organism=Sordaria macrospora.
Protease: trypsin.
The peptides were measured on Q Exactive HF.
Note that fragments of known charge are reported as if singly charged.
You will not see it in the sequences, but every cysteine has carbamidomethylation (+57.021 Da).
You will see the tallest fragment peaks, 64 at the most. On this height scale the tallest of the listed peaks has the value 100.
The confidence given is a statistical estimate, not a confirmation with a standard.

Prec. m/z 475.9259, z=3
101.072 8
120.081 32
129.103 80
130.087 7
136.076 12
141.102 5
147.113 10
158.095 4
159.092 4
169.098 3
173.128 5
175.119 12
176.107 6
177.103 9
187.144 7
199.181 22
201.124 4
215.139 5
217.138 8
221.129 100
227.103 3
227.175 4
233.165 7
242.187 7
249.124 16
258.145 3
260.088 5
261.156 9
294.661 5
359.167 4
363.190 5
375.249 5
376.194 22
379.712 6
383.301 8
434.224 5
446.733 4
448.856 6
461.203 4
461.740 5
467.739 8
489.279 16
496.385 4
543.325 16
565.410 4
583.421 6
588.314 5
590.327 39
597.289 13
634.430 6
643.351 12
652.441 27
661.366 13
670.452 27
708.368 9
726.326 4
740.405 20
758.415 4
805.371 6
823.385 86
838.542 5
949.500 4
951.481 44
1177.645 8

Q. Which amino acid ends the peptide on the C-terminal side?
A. Lysine [K].

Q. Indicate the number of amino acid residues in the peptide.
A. A total of 12 residues.

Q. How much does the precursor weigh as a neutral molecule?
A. Evaluating 3 × (m/z − 1.00728) gives 1424.756 Da.

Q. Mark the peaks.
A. 147.113 is y1 +K; 363.190 is y3 +SE; 434.224 is y4 +A; 597.289 is y5 +Y; 726.326 is y6 +E; 823.385 is y7 +P; 951.481 is y8 +K; 1177.645 is y10 +LI; 249.124 is b2 +TF; 129.103 is y1-H2O; 130.087 is y1-NH3; 258.145 is y2-H2O; 805.371 is y7-H2O; 221.129 is a2; 199.181 is int LI-CO; 227.103 is int PE; 227.175 is int LI; 242.187 is int IK; 461.203 is int PEYA; 120.081 is imm(F); 136.076 is imm(Y)

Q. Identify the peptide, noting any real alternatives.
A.
  TFLIKPEYASEK, probability 0.99

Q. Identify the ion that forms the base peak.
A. The peak at m/z 221.129 is the ion a2, which here means the first 2 residues (TF), charge 1+, minus CO.

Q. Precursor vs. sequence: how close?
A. The m/z calculates to 475.9257, so the error is +0.5 ppm.